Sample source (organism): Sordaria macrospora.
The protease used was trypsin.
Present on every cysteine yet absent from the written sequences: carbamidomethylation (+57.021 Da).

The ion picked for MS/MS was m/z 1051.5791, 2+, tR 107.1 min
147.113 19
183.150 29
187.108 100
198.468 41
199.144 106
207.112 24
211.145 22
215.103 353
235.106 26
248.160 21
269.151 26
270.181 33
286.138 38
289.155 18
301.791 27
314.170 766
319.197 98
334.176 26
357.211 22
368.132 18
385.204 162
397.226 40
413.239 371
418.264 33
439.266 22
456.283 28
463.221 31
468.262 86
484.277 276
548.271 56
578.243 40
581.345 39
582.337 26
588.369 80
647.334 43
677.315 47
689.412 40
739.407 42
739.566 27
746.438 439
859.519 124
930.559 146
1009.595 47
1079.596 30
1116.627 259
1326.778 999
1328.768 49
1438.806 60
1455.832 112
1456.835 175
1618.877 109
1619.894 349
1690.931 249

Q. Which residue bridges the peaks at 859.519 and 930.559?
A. The observed gap, 71.040, agrees with the residue mass of alanine (A), 71.037.

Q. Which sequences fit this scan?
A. N(deam)VVVAYEPIWAIGTGLVATK
Match confidence: confident
Competing matches: -

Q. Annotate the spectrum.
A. 1326.778 is y13+; 314.170 is b3+; 746.438 is y8+; 413.239 is b4+; 215.103 is b2+; 484.277 is b5+; 1116.627 is y11+; 1456.835 is y14+ M+1; 930.559 is y10+; 859.519 is y9+; 1455.832 is y14+; 1618.877 is y15+; 199.144 is VV internal; 187.108 is a2+; 319.197 is y3+; 468.262 is PIWA internal; 588.369 is y6+; 1438.806 is y14-NH3+; 647.334 is b6+; 689.412 is y7+; 581.345 is PIWAI internal; 270.181 is VVA internal; 418.264 is y4+; 183.150 is PI-CO internal; 456.283 is a5+; 334.176 is VAY internal; 235.106 is AY internal; 207.112 is AY-CO internal; 211.145 is PI internal; 248.160 is y2+; 147.113 is y1+

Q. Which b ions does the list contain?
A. b2, b3, b4, b5 and b6.